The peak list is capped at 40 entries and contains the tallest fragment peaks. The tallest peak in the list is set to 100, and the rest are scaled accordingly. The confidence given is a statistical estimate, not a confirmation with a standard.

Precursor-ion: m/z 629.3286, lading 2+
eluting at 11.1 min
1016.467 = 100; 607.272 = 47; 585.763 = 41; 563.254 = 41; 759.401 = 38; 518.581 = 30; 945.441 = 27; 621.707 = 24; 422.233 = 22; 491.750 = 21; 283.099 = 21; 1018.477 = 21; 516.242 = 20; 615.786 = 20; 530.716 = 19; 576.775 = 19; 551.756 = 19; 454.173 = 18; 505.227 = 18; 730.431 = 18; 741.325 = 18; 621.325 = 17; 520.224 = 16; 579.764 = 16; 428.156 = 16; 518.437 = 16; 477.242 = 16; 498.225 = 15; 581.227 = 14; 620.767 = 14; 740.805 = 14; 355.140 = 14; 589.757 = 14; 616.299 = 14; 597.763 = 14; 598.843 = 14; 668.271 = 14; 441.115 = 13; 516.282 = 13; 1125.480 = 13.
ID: KIADANEAAAQR
Confidence in the match: 0.90
Runners-up: none
Mods: none; Formula: C51H88N18O19; Mass error: -3.7 ppm; Explained intensity: 16%; Observed mass: 1256.643 Da
Marked peaks: 516.282 -> y5, 945.441 -> y9, 1016.467 -> y10

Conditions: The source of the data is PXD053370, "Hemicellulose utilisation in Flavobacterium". The sample material stems from Flavobacterium sp. F52. Sample details: strain: DSM2064 (UW101); material: whole cells; medium: minimal A medium with xyloglucan. Proteolysis: trypsin. MS instrument: Orbitrap Fusion.